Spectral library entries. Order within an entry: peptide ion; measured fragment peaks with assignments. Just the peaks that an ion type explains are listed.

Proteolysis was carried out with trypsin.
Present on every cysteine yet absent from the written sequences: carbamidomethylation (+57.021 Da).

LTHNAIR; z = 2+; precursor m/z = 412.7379
86.096	3	imm L/I
110.073	11	imm H
175.117	8	y1
187.143	7	a2
215.139	5	b2
288.203	2	y2
352.191	5	b3
456.261	5	y4-NH3
473.284	40	y4
537.275	3	b5
610.338	39	y5
693.393	3	y6-H2O
711.390	16	y6
824.471	100	prec
Assignment confidence: 0.95

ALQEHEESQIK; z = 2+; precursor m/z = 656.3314
101.071	80	imm Q
110.071	48	imm H
129.102	62	y1-H2O
130.087	48	y1-NH3
147.113	100	y1
157.134	82	a2
185.129	41	b2
242.187	7	y2-H2O
260.196	74	y2
313.187	12	b3
435.721	27	y7++
475.290	22	y4
555.266	44	y9-H2O++
555.758	66	y9-NH3++
564.269	10	y9++
579.290	11	b5
620.812	25	y10++
647.824	7	prec-NH3++
708.336	11	b6
733.371	33	y6
837.370	8	b7
870.426	66	y7
924.412	11	b8
999.470	25	y8
1034.456	22	b9-H2O
1052.461	23	b9
1110.515	9	y9-NH3
Assignment confidence: 0.99

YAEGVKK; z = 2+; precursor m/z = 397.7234
136.075	21	imm Y
207.111	22	a2
235.107	15	b2
258.109	3	internal AEG
316.196	1	y6++
364.156	2	b3
374.276	2	y3
388.720	3	prec-H2O++
413.286	2	y4-H2O
414.234	2	internal EGVK
421.168	2	b4
431.304	7	y4
492.245	2	a5
520.237	2	b5
542.327	12	y5-H2O
560.342	40	y5
613.367	2	y6-H2O
631.383	29	y6
794.442	100	prec
Assignment confidence: 0.95

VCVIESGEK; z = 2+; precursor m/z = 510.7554
72.081	100	imm V
84.044	3	imm E-H2O
84.081	10	imm K-NH3
86.096	24	imm L/I
129.102	23	y1-H2O
130.086	7	y1-NH3
133.043	7	imm C(cam)
147.113	12	y1
185.164	2	internal VI-CO
187.072	3	internal GE
213.160	3	internal VI
232.111	35	a2
260.106	54	b2
333.176	4	y3
342.201	2	internal VIE
359.176	3	b3
420.209	24	y4
461.220	4	y8++
531.240	3	y5-H2O
549.250	18	y5
662.336	38	y6
761.404	51	y7
921.436	19	y8
Assignment confidence: 0.99